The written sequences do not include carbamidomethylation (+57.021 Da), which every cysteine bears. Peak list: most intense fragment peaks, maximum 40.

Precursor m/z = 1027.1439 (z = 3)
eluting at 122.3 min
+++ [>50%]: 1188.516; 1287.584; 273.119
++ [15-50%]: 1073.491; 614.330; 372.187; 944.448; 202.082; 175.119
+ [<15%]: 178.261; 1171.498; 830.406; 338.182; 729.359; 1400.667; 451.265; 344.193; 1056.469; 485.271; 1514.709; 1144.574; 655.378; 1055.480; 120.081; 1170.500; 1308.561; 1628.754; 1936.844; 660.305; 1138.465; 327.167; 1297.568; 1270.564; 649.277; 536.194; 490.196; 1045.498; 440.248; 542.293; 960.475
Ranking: {"SNAVLGLGDM[Oxidation]AVCFNNLVDENTDYLYR": "99%"}
Modified residues: oxidation on M10 | Calculated monoisotopic mass: 3078.4063 Da | Precursor mass error: +1.2 ppm | Share of listed intensity explained: 88% | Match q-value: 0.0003 | Protein match: Condensin complex subunit 1 (YCS4, Q06156) | Position in protein: 995-1021 | Species: Saccharomyces cerevisiae | Measured neutral mass: 3078.410 Da | Stretches of unproven order: S1-N2, G8-A11, C13-F14
Ions assigned: 1188.516 (y9) | 1287.584 (y10) | 273.119 (b3) | 1073.491 (y8) | 614.330 (y4) | 372.187 (b4) | 944.448 (y7) | 202.082 (b2) | 175.119 (y1) | 1171.498 (y9-NH3) | 830.406 (y6) | 338.182 (y2) | 729.359 (y5) | 1400.667 (y11) | 451.265 (y3) | 344.193 (a4) | 1056.469 (y8-NH3) | 485.271 (b5) | 1514.709 (y12) | 1144.574 (b12) | 655.378 (b7) | 1055.480 (y8-H2O) | 120.081 (F immonium) | 1170.500 (y9-H2O) | 1628.754 (y13) | 1270.564 (y10-NH3) | 536.194 (internal-CFNN) | 1045.498 (b11) | 542.293 (b6)

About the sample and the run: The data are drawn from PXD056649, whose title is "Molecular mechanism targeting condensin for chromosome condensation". The biological material was derived from Saccharomyces cerevisiae. Cleaved with trypsin. Mass spectrometer: Orbitrap Fusion Lumos.